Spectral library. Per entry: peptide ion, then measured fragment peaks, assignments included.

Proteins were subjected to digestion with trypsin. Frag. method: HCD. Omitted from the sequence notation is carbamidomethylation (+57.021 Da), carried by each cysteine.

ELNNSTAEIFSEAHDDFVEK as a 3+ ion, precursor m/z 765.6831
101.071 [0.14]
102.055 [0.17] "a1"
110.071 [0.25] "immonium H"
120.081 [0.61] "immonium F"
129.102 [0.41] "y1-H2O"
130.087 [0.29] "y1-NH3"
136.076 [0.53]
147.113 [0.38] "y1"
175.119 [0.15]
187.144 [0.41]
197.128 [0.54]
201.086 [0.12] "internal AE"
215.139 [1.00] "a2"
216.094 [0.13]
225.123 [0.16] "b2-H2O"
228.134 [0.13] "internal LN"
229.094 [0.14] "internal NN"
230.077 [0.12]
233.164 [0.24] "internal IF-CO"
243.134 [0.17] "b2"
258.146 [0.12] "y2-H2O"
261.159 [0.29] "internal IF"
274.123 [0.12]
276.155 [0.27] "y2"
294.181 [0.26]
302.134 [0.27] "internal TAE"
311.140 [0.13]
339.166 [0.29] "b3-H2O"
357.175 [0.14] "b3"
383.182 [0.23]
389.165 [0.20] "internal STAE"
401.190 [0.19]
408.190 [0.18]
415.234 [0.13]
453.206 [0.14] "b4-H2O"
483.261 [0.12]
500.255 [0.21]
503.263 [0.16]
588.763 [0.14] "y10++"
647.810 [0.19]
648.329 [0.22]
658.320 [0.22]
662.293 [0.24] "y11++"
718.844 [0.24] "y12++"
747.372 [0.18]
783.359 [0.19] "y13++"
818.879 [0.35] "y14++"
859.403 [0.12]
869.397 [0.36] "y15++"
889.396 [0.36] "y7"
912.915 [0.23] "y16++"
960.437 [0.32] "y8"
1005.521 [0.19]
1056.490 [0.13]
1089.509 [0.23]
1113.720 [0.14]
1127.534 [0.28]
1152.575 [0.17]
1169.557 [0.16]
1176.516 [0.22] "y10"
1177.486 [0.18]
1237.584 [0.14]
1315.658 [0.20]
1323.575 [0.48] "y11"
Estimated confidence: 99%

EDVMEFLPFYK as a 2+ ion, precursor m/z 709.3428
102.056 [0.11] "a1"
104.930 [0.09]
113.781 [0.09]
120.081 [0.32] "immonium F"
129.102 [0.17] "y1-H2O"
129.458 [0.09]
136.076 [1.00] "immonium Y"
144.075 [0.08]
147.113 [0.09] "y1"
157.134 [0.09]
175.119 [0.29]
182.670 [0.10]
185.165 [0.09]
186.126 [0.12]
196.842 [0.10]
212.104 [0.41]
214.119 [0.15]
217.133 [0.11]
219.150 [0.08]
222.063 [0.10]
222.091 [0.08]
227.103 [0.10]
229.155 [0.09]
231.097 [0.17]
235.143 [0.43]
245.019 [0.09]
245.077 [0.31] "b2"
245.127 [0.14]
258.870 [0.08]
261.090 [0.11]
263.139 [0.10]
303.327 [0.10]
310.178 [0.16] "y2"
311.172 [0.56]
327.132 [0.21]
378.167 [0.15]
398.201 [0.15]
403.231 [0.12]
407.230 [0.12]
426.197 [0.30]
491.211 [0.11]
502.300 [0.15]
539.281 [0.10]
554.297 [0.47] "y4"
589.265 [0.13]
615.380 [0.28]
627.385 [0.20]
662.858 [0.21]
686.418 [0.30]
688.329 [0.29]
801.411 [0.18]
814.438 [0.16]
816.458 [0.15]
852.448 [0.14]
951.494 [0.12]
997.566 [0.11]
1074.531 [0.13] "y8"
1098.598 [0.11]
1227.635 [0.14]
1324.715 [0.78]
1326.665 [0.13]
1437.770 [0.12]
Estimated confidence: 99%